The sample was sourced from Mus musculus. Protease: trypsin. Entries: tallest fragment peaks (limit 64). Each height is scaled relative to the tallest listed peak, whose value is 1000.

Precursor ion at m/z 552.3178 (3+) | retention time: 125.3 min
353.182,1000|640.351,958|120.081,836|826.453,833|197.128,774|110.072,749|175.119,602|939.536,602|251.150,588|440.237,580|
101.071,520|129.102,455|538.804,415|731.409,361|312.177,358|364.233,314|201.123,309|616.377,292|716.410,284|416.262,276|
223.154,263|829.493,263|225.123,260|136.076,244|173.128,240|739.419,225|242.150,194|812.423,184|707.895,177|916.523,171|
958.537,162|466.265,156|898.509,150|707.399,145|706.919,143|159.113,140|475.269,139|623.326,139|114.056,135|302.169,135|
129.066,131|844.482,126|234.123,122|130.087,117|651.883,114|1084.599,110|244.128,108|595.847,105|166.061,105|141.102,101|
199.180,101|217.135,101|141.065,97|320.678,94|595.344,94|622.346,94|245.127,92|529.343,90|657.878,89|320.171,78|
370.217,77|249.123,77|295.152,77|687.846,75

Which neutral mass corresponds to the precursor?
1653.932 Da = 3 × (m/z − 1.00728).

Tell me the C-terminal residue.
R = arginine.

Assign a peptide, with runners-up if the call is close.
(pyro)-QLQLLHLSVSLQHR (99%)

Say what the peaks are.
101.071 is imm. Q, 110.072 is imm. H, 173.128 is internal LS-CO, 175.119 is y1, 197.128 is a2, 201.123 is internal LS, 223.154 is internal LH-CO, 225.123 is b2, 242.150 is internal LQ, 251.150 is internal LH, 295.152 is y2-NH3, 312.177 is y2, 320.678 is y5++, 353.182 is b3, 364.233 is internal LLH, 370.217 is y6++, 440.237 is y3, 466.265 is b4, 538.804 is y9++, 595.344 is y10++, 595.847 is y10++ isotope, 622.346 is y5-H2O, 623.326 is y5-NH3, 640.351 is y5, 651.883 is y11++, 707.399 is y12-NH3++, 707.895 is y12-NH3++ isotope, 716.410 is b6, 739.419 is y6, 826.453 is y7, 829.493 is b7, 898.509 is b8-H2O, 916.523 is b8, 939.536 is y8

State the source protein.
N-acetyltransferase family 8 member 3 (Nat8f3, Q9JIY8), residues 136 to 149; it is shared, with other genes numbering 1.

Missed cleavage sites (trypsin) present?
Zero.